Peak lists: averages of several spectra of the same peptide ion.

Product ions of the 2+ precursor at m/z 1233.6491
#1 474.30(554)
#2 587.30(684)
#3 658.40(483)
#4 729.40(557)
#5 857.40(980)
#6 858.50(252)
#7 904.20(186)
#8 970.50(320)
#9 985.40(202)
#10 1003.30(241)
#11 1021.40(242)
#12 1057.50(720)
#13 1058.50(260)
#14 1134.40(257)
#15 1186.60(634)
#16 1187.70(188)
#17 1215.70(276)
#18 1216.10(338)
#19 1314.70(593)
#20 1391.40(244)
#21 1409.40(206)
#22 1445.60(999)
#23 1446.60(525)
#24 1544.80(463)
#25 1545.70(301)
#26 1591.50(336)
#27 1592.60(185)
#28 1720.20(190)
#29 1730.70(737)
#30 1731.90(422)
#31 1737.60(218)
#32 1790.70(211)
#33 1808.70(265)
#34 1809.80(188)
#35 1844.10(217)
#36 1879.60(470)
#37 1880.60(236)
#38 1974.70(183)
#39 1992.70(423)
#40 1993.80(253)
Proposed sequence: LTYTGSLGEVMQESIQAALTVVR
Certainty: 99%
Formula: C107H180N28O36S | Matched intensity: 89% | Backbone bonds with an ion: 13 of 22 | Source protein: Lon protease (lon, P0A9M0) | Residues: 624-646 | Taxon: Escherichia coli | Order not fixed by the main ion series: L1-S6, G8-E9, T20-R23
Identified fragments:
  474.30 y4
  587.30 y5
  658.40 y6
  729.40 y7
  857.40 y8
  858.50 y8 13C
  904.20 b9-H2O
  970.50 y9
  985.40 y19-H2O^2+
  1003.30 b10-H2O
  1021.40 b10
  1057.50 y10
  1058.50 y10 13C
  1134.40 b11-H2O
  1186.60 y11
  1187.70 y11 13C
  1314.70 y12
  1391.40 b13-H2O
  1409.40 b13
  1445.60 y13
  1446.60 y13 13C
  1544.80 y14
  1545.70 y14 13C
  1730.70 y16
  1737.60 b16
  1790.70 b17-H2O
  1808.70 b17
  1809.80 b17 13C
  1844.10 y17
  1879.60 b18
  1880.60 b18 13C
  1974.70 b19-H2O
  1992.70 b19
  1993.80 b19 13C

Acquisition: Sample source (organism): Escherichia coli. The data were collected using CID fragmentation. Fragment m/z values are accurate only to about 0.5.